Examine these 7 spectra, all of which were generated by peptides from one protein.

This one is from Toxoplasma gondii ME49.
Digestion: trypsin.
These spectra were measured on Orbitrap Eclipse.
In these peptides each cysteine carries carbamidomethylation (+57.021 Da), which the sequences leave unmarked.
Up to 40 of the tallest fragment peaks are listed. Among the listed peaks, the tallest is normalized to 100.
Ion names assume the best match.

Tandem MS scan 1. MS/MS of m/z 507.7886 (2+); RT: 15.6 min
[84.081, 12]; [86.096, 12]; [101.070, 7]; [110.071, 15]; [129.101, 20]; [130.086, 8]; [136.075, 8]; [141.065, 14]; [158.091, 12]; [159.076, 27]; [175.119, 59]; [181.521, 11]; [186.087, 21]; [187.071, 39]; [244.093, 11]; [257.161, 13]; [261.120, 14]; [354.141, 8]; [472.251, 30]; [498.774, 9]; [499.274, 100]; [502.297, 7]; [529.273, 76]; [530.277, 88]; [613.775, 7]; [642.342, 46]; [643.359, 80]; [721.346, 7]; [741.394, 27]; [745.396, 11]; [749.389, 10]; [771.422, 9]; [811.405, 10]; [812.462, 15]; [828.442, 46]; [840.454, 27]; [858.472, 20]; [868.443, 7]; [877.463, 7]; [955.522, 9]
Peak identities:
175.119,y1 +R
502.297,y4 +EVV
745.396,y6 +NE
858.472,y7 +L
741.394,b6
840.454,b7 +V
158.091,y1-NH3
257.161,y2-NH3
812.462,a7
498.774,prec-H2O++
499.274,prec-NH3++
86.096,imm(L/I)
Plausible peptides: {"RLNEEVVR": "confident, 99%"}

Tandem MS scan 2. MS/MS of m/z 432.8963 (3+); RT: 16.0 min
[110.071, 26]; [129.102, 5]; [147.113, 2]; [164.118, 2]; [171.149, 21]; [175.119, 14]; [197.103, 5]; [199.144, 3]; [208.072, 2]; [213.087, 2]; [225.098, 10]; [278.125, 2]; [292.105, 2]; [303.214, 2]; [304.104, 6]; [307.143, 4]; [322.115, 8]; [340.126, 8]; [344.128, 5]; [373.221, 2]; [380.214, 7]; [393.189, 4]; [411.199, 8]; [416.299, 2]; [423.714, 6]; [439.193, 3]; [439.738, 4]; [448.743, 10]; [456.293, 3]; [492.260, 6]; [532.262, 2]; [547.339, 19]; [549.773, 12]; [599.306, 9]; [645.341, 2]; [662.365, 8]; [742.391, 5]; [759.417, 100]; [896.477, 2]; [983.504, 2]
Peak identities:
175.119,y1 +R
303.214,y2 +K
416.299,y3 +I
547.339,y4 +M
662.365,y5 +D
759.417,y6 +P
380.214,y6++
896.477,y7 +H
448.743,y7++
983.504,y8 +S
492.260,y8++
549.773,y9++ +D
599.306,y10++ +V
199.144,b2 +VV
645.341,y5-NH3
742.391,y6-NH3
439.738,y7-H2O++
171.149,a2
197.103,internal SH-CO
213.087,internal PD
225.098,internal SH
322.115,internal DSH-H2O
340.126,internal DSH
344.128,internal PDM
439.193,internal VDSH
110.071,imm(H)
Plausible peptides: {"VVDSHPDMIKR": "confident, 99%"}

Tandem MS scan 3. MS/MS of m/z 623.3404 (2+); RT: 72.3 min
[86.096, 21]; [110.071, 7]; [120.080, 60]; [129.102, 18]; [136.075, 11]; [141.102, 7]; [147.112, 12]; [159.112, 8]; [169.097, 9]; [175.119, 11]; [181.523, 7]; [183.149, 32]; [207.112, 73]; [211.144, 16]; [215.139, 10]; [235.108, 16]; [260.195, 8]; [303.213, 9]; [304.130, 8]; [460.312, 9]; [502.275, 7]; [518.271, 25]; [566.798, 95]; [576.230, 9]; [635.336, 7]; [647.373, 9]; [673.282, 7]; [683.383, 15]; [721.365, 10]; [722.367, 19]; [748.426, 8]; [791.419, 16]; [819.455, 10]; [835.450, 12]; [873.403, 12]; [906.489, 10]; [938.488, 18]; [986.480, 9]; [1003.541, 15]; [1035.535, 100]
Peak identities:
147.112,y1 +K
260.195,y2 +L
460.312,y4 +TV
791.419,y7 +SED
938.488,y8 +F
1035.535,y9 +P
518.271,y9++
566.798,y10++ +P
211.144,b2 +LP
986.480,b9
129.102,y1-H2O
183.149,a2
207.112,internal FS-CO
235.108,internal FS
576.230,internal PFSED
673.282,internal PPFSED
86.096,imm(L/I)
120.080,imm(F)
Plausible peptides: {"LPPFSEDTVLK": "confident, 99%"}

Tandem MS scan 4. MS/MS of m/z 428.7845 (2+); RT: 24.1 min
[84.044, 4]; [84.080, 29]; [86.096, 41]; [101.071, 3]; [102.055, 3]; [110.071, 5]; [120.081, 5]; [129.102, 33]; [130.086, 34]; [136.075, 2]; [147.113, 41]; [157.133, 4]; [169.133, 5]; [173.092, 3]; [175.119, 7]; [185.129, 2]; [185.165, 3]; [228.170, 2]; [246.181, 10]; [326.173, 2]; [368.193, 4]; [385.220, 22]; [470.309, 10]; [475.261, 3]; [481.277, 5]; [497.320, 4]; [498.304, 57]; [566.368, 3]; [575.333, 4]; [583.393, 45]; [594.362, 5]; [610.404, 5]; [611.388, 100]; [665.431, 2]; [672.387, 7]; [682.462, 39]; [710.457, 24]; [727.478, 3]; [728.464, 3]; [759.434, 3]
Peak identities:
147.113,y1 +K
246.181,y2 +V
385.220,b3 +RVE
498.304,b4 +L
611.388,b5 +L
710.457,b6 +V
129.102,y1-H2O
130.086,y1-NH3
228.170,y2-H2O
368.193,b3-NH3
481.277,b4-NH3
594.362,b5-NH3
470.309,a4
583.393,a5
682.462,a6
84.044,imm(E-H2O)
84.080,imm(K-NH3)
86.096,imm(L/I)
102.055,imm(E)
Plausible peptides: {"RVELLVK": "confident, 98%"}

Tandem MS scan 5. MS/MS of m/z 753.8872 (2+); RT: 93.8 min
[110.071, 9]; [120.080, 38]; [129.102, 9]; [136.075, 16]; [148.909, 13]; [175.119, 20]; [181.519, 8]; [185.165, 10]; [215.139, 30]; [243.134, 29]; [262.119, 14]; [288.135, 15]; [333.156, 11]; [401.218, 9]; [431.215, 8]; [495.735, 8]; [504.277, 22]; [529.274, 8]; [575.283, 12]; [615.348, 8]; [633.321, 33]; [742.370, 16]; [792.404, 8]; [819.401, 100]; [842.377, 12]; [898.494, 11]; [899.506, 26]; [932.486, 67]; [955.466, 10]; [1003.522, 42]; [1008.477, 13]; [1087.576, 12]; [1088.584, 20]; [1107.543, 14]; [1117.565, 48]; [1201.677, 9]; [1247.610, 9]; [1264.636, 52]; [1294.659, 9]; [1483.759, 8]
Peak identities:
175.119,y1 +R
504.277,y4 +ESL
633.321,y5 +E
819.401,y6 +W
932.486,y7 +L
1003.522,y8 +A
1117.565,y9 +N
1264.636,y10 +F
243.134,b2 +LE
575.283,b5 +FNA
1247.610,y10-NH3
215.139,a2
262.119,internal FN
333.156,internal FNA
120.080,imm(F)
Plausible peptides: {"LEFNALWEESLR": "confident, 99%"}

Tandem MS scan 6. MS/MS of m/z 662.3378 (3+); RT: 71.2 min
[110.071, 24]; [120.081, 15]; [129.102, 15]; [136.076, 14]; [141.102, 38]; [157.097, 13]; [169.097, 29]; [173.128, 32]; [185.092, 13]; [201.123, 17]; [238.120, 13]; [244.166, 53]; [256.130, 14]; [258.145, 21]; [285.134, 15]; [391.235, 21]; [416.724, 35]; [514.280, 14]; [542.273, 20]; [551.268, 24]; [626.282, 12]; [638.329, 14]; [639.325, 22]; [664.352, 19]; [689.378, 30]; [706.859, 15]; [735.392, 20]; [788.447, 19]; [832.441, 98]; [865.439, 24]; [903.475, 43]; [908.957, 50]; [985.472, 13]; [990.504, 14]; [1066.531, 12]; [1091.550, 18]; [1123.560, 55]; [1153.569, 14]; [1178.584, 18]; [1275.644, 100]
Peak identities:
244.166,y2 +PK
391.235,y3 +F
551.268,y4 +C
664.352,y5 +I
735.392,y6 +A
832.441,y7 +P
416.724,y7++
903.475,y8 +A
990.504,y9 +S
1091.550,y10 +T
1178.584,y11 +S
1275.644,y12 +P
638.329,y12++
706.859,y13++ +H
865.439,y16++ +AVF
908.957,y17++ +S
169.097,b2 +AP
256.130,b3 +S
1153.569,b12
129.102,y1-H2O
238.120,b3-H2O
141.102,a2
157.097,internal PS-CO
185.092,internal PS
285.134,internal FH
639.325,internal PSAVFH
110.071,imm(H)
120.081,imm(F)
Plausible peptides: {"APSAVFHPSTSAPAICFPK": "confident, 99%"}
Apparently also in the isolation window: SLGYDVCILQR, 2+, precursor 662.34. Ions: b2 201.123, b3 258.145, y5 689.378, y6 788.447, y8 1066.531, y9 1123.560

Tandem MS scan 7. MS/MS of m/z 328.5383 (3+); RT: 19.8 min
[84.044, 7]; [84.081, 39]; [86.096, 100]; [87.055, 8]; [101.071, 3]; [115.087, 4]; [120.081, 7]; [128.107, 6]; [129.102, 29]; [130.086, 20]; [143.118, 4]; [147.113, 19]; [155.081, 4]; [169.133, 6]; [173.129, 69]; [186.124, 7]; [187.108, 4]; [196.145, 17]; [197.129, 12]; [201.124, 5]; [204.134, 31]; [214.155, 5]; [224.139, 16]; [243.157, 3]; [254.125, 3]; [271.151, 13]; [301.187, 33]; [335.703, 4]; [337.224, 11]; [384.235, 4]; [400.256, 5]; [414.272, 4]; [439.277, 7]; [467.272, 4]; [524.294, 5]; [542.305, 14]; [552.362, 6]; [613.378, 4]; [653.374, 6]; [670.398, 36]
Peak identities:
147.113,y1 +K
204.134,y2 +G
400.256,y4 +PV
613.378,y6 +GR
670.398,y7 +G
335.703,y7++
224.139,y7+++
201.124,b2 +SL
129.102,y1-H2O
130.086,y1-NH3
186.124,y2-H2O
187.108,y2-NH3
653.374,y7-NH3
173.129,a2
169.133,internal PV-CO
197.129,internal PV
271.151,internal GGR
384.235,internal LGGR
84.081,imm(K-NH3)
86.096,imm(L/I)
Plausible peptides: {"SLLGGRPVGK": "confident, 99%"}

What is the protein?
Glutamate/leucine/phenylalanine/valine dehydrogenase family protein (TGME49_249390, S8EVN8).

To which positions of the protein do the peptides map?
APSAVFHPSTSAPAICFPK (104-122), SLLGGRPVGK (156-165), RLNEEVVR (379-386), RVELLVK (472-478), LPPFSEDTVLK (556-566), VVDSHPDMIKR (567-577), LEFNALWEESLR (1080-1091).

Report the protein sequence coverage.
Residue count: 78 covered of 1206 total (6%).